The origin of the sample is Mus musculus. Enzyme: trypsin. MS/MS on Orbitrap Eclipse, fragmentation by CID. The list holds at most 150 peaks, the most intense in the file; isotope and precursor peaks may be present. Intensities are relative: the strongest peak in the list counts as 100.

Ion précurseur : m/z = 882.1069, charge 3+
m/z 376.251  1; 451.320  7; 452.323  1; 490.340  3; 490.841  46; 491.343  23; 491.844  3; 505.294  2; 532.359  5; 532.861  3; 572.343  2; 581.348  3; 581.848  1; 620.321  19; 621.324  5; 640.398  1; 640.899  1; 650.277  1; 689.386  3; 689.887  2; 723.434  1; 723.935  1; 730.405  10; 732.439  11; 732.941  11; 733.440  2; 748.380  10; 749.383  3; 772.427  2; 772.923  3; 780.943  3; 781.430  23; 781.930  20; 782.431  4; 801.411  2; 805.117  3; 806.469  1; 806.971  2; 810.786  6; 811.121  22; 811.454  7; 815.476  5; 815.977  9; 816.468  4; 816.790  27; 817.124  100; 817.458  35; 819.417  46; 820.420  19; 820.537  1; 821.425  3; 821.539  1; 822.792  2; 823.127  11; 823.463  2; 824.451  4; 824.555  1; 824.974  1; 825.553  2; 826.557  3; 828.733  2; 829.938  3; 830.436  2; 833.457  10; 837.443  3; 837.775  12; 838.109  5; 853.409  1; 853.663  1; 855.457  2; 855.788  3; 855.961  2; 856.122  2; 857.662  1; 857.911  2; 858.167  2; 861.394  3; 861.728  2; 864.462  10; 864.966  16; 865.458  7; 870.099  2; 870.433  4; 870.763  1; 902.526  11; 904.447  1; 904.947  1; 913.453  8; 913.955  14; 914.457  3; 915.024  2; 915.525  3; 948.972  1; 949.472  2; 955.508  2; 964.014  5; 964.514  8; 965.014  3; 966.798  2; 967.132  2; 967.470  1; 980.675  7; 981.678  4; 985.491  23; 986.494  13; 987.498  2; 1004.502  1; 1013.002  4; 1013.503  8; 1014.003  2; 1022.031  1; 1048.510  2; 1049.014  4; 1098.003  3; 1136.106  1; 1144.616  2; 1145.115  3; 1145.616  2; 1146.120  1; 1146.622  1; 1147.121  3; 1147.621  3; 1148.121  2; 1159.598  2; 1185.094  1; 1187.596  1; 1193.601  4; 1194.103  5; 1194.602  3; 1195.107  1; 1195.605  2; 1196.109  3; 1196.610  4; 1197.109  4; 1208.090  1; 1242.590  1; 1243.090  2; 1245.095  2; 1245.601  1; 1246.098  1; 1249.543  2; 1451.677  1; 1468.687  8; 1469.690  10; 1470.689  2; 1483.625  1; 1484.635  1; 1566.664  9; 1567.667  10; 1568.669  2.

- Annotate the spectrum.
  y1 at 451.320, y3 at 980.675, y3++ at 490.841, y4++ at 581.348, y6++ at 689.386, y8++ at 781.430, y10++ at 913.453, y11++ at 948.972, y13++ at 1013.002, b1 at 376.251, b2 at 505.294, b3 at 620.321, b5 at 748.380, b6 at 819.417, b12 at 1483.625, y4-H3PO4++ at 532.359, y4-H2O++ at 572.343, y6-H3PO4++ at 640.398, y8-H3PO4++ at 732.439, y8-H2O++ at 772.427, y10-H3PO4++ at 864.462, y10-H2O++ at 904.447, y13-H3PO4++ at 964.014, b6-H2O at 801.411, b8-H3PO4 at 985.491, b10-H2O at 1249.543, b13-H3PO4 at 1566.664, b15-H3PO4++ at 1048.510, y1 isotope at 452.323, y3++ isotope at 491.343, y3++ 2nd isotope at 491.844, y4-H3PO4++ isotope at 532.861, y4++ isotope at 581.848, b3 isotope at 621.324, y6-H3PO4++ isotope at 640.899, y6++ isotope at 689.887, y8-H3PO4++ isotope at 732.941, y8-H3PO4++ 2nd isotope at 733.440, b5 isotope at 749.383, y8-H2O++ isotope at 772.923, y8++ isotope at 781.930, y8++ 2nd isotope at 782.431, b6 isotope at 820.420, b6 2nd isotope at 821.425, y10-H3PO4++ isotope at 864.966, y10-H2O++ isotope at 904.947, y10++ isotope at 913.955, y10++ 2nd isotope at 914.457, y11++ isotope at 949.472, y13-H3PO4++ isotope at 964.514, y13-H3PO4++ 2nd isotope at 965.014, y3 isotope at 981.678, b8-H3PO4 isotope at 986.494, b8-H3PO4 2nd isotope at 987.498, y13++ isotope at 1013.503, y13++ 2nd isotope at 1014.003, b15-H3PO4++ isotope at 1049.014, b12 isotope at 1484.635, b13-H3PO4 isotope at 1567.667, b13-H3PO4 2nd isotope at 1568.669

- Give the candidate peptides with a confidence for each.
  [TMTpro]-AEDGAAPS[Phospho]PSSET[Phospho]PK[TMTpro]K[TMTpro] - confident